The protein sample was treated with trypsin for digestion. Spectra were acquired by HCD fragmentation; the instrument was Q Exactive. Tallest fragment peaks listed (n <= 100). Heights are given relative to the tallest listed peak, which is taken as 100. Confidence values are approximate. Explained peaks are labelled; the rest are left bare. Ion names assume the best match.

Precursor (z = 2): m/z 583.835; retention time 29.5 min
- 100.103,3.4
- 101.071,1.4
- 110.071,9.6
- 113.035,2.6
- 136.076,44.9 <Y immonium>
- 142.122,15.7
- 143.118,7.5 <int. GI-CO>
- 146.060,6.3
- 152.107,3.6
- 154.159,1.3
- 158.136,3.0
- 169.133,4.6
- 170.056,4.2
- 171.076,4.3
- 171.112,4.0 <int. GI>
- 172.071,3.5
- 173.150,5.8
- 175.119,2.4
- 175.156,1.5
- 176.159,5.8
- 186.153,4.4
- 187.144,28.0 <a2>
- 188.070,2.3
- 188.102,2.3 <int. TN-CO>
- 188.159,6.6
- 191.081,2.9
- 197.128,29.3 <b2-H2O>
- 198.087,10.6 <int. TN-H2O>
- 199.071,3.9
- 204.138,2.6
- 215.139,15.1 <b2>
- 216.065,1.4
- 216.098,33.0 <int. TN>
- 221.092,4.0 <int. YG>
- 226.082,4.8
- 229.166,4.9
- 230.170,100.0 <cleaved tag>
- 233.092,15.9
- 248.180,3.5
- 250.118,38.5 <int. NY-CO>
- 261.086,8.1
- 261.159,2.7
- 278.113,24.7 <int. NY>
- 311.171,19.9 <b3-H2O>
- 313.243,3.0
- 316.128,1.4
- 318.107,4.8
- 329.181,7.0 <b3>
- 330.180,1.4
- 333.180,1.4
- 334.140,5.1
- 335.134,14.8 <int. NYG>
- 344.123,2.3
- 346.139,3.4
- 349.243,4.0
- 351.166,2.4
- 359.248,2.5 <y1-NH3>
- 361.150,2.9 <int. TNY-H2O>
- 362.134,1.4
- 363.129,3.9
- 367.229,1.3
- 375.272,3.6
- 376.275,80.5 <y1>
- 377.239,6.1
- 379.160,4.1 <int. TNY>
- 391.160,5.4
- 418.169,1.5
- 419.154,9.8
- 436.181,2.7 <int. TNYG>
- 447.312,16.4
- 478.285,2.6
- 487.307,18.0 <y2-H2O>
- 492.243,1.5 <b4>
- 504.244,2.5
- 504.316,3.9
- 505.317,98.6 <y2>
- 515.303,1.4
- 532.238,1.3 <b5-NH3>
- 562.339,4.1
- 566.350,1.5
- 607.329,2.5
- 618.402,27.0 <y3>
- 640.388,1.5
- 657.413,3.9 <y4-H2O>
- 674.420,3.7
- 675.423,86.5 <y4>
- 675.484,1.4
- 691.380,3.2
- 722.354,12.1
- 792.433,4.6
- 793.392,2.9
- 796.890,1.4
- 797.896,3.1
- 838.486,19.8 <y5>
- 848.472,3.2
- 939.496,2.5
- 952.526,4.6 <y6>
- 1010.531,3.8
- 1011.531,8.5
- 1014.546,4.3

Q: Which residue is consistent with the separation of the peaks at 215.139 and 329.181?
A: The gap equals 114.042 and corresponds to asparagine (N), which has a residue mass of 114.043.

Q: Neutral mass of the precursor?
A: 1165.655 Da, which is the difference m/z − 1.00728 multiplied by 2.

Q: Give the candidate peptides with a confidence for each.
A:
1. ITNYGIEK(+229.16) (99%)

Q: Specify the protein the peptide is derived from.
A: Keratocan (KERA, O60938), residues 107 to 114.

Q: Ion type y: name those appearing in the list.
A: y1, y2, y3, y4, y5 and y6.

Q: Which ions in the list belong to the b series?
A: b2, b3 and b4.

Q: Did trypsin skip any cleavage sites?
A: Count: 0.